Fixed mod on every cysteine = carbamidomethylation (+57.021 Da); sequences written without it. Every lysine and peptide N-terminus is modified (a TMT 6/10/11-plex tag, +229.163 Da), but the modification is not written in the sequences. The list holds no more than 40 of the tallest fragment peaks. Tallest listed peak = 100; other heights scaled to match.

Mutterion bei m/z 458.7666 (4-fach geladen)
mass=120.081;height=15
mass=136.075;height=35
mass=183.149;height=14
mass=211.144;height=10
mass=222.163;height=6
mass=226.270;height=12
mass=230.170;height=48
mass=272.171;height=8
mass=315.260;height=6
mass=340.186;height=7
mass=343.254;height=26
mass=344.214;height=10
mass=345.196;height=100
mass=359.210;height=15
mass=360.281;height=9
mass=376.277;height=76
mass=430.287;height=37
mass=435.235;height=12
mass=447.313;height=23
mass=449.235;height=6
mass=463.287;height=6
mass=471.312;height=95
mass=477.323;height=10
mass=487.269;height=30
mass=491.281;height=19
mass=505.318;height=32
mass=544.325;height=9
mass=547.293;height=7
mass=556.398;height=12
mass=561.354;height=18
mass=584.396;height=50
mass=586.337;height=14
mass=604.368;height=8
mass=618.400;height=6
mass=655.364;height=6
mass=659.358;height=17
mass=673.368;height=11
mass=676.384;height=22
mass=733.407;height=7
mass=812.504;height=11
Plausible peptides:
- EQVSPLETTLEK (almost certain)
Mods: only the fixed ones
Chemical formula: C75[13C]8H140N16[15N]2O27
Error: +1.6 ppm
Intensity explained: 28%
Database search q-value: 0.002
Observed mass: 1831.037 Da
Peak identities:
* 230.17 = tag ion
* 340.19 = internal-PLE
* 359.21 = b1
* 376.28 = y1
* 487.27 = b2
* 505.32 = y2
* 586.34 = b3
* 618.40 = y3
* 655.36 = b4-18
* 673.37 = b4

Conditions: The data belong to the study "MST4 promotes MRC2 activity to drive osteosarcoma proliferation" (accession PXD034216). Sample from Homo sapiens. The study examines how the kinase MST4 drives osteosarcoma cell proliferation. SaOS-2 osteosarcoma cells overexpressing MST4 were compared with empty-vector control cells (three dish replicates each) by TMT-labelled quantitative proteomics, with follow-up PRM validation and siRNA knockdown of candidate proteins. Sample conditions: strain: SaOS-2; material: osteosarcoma cells; tmt mix: MST4 overexpression and empty vector control, three replicates each. Proteins were subjected to digestion with trypsin. The measurements used Orbitrap Fusion as the mass spectrometer and HCD for fragmentation.